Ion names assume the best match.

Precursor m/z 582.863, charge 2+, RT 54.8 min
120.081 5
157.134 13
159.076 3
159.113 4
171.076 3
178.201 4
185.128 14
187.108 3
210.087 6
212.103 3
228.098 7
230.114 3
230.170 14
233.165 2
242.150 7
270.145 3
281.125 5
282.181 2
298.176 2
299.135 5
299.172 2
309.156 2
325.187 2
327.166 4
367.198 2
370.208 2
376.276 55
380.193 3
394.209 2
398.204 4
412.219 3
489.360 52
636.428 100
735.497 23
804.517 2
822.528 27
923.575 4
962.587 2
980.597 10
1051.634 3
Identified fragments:
376.276 y1 +K[TMT6plex]
489.360 y2 +L
636.428 y3 +F
735.497 y4 +V
822.528 y5 +S
923.575 y6 +T
980.597 y7 +G
1051.634 y8 +A
185.128 b2 +LA
242.150 b3 +G
804.517 y5-H2O
962.587 y7-H2O
325.187 b4-H2O
412.219 b5-H2O
157.134 a2
159.076 int. GT
159.113 int. SV-CO
187.108 int. SV
212.103 int. AGT-H2O
230.114 int. AGT
120.081 imm(F)
230.170 whole tag
Assignment: LAGTSVFLK[TMT6plex] (prob. 99%)
Modified residues: a TMT 6/10/11-plex tag on K9 | Elemental formula: C52[13C]4H94N11[15N]O14 | Calculated monoisotopic mass: 1163.7117 Da | Matched intensity: 85% | Cleavages seen: 8 of 8 | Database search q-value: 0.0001 | From protein: L-serine dehydratase/L-threonine deaminase (Sds, Q8VBT2) | Residues: 22-30 | Measured neutral mass: 1163.711 Da | Residues whose order the peaks leave open: none

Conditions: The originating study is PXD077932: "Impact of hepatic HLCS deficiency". Sample source (organism): Mus musculus. The protease here was trypsin. The instrument was Orbitrap Fusion Lumos, and the fragmentation method was HCD.